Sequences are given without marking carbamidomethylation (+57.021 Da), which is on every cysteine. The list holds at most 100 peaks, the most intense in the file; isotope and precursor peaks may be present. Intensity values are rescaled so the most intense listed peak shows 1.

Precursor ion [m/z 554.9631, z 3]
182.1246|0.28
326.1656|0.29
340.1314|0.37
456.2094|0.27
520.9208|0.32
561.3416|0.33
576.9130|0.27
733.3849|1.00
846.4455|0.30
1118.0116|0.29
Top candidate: SDAMLVSLIGDSIVSR
ID confidence: weak
Peak labels:
- 561.34: y_5
- 733.38: y_7 +GD

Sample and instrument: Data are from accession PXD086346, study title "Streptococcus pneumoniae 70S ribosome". Taxonomy: Streptococcus pneumoniae TIGR4. Sample conditions: strain: TIGR4; material: purified 70S ribosome; genotype: wild type; extract: in-gel trypsin digest, three gel slices. Protease: trypsin. Acquired on Q Exactive HF.